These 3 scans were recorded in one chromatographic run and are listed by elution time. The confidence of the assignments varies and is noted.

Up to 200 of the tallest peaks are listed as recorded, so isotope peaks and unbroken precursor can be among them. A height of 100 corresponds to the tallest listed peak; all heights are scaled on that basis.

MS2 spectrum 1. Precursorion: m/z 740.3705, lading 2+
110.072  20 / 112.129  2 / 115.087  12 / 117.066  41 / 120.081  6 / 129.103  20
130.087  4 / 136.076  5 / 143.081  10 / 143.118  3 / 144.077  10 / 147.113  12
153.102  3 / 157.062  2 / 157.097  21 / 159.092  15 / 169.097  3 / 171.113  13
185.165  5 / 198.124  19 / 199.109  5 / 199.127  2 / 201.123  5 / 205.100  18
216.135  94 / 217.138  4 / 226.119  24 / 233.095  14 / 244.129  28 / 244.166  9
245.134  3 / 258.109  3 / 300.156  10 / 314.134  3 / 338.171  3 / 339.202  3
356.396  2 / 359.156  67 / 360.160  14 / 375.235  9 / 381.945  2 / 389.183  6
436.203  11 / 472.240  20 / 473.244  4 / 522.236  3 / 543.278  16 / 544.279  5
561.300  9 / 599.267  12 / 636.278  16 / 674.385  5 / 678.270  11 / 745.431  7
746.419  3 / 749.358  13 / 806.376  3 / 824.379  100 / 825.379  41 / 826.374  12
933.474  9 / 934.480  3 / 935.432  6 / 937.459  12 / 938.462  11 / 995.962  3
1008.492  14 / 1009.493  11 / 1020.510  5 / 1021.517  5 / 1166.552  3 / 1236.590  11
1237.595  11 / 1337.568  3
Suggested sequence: [Carbamidomethyl]-SVDIAIPQYSSDK - 0.75
Fragment annotation:
117.066	a1
129.103	y1-H2O
130.087	y1-NH3
136.076	immonium Y
147.113	y1
216.135	a2
217.138	a2 iso1
226.119	b2-H2O
244.129	b2
245.134	b2 iso1
300.156	internal DIA
339.202	internal IPQ
359.156	b3
360.160	b3 iso1
389.183	internal PQY
436.203	y4
472.240	b4
473.244	b4 iso1
543.278	b5
544.279	b5 iso1
561.300	y10^2+
599.267	y5
678.270	internal PQYSSD
824.379	y7
825.379	y7 iso1
937.459	y8
938.462	y8 iso1
1008.492	y9
1009.493	y9 iso1

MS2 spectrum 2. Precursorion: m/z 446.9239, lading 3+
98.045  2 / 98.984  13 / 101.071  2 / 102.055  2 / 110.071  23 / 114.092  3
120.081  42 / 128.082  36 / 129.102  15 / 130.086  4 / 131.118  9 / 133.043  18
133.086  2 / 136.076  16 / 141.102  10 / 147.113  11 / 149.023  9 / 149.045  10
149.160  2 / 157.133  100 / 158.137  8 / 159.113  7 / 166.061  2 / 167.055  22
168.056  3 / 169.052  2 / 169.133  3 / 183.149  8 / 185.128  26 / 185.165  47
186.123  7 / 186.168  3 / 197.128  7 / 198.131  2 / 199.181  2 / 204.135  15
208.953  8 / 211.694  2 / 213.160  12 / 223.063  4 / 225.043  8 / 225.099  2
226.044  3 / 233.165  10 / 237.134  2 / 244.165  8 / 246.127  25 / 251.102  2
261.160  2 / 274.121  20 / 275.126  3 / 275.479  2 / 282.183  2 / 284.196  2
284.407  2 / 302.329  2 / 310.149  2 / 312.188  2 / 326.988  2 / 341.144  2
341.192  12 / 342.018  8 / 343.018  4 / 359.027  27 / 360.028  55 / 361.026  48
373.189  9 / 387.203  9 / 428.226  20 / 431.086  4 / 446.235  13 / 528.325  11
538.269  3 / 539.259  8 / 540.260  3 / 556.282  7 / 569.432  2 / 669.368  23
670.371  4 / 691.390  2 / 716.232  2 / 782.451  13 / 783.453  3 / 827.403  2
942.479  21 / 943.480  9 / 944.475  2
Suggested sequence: AIVIC[Carbamidomethyl]LLQSH[Carbamidomethyl]K - 0.75
Fragment annotation:
101.071	immonium Q
110.071	immonium H
129.102	y1-H2O
130.086	y1-NH3
133.043	immonium C(cam)
147.113	y1
157.133	a2
158.137	a2 iso1
185.128	b2
284.196	b3
341.192	y2
373.189	internal VIC[Carbamidomethyl]
387.203	internal IC[Carbamidomethyl]L
428.226	y3
538.269	y4-H2O
539.259	y4-NH3
540.260	y4-NH3 iso1
556.282	y4
669.368	y5
670.371	y5 iso1
782.451	y6
783.453	y6 iso1
942.479	y7
943.480	y7 iso1
944.475	y7 iso2

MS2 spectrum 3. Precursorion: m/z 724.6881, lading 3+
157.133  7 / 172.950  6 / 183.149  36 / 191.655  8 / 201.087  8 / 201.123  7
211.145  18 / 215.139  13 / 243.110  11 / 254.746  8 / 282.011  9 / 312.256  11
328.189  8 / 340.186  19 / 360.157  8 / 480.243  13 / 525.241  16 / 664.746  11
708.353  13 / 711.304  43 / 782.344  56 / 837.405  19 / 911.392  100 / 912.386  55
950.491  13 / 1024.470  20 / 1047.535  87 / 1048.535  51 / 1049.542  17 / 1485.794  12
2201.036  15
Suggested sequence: [Carbamidomethyl]-HTTQGEAEITPLEVEAFDK - 0.65 or H[Carbamidomethyl]TTQGEAEITPLEVEAFDK - 0.10
Fragment annotation (best match):
183.149	internal PL-CO
201.087	internal EA
211.145	internal PL
215.139	internal IT
340.186	internal PLE
480.243	y4
525.241	b4
708.353	y6
711.304	b6
782.344	b7
837.405	y7
911.392	b8
950.491	y8
1024.470	b9
1047.535	y9
1048.535	y9 iso1
1049.542	y9 iso2

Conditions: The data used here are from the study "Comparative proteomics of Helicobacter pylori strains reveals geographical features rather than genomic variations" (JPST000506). Proteins were subjected to digestion with trypsin.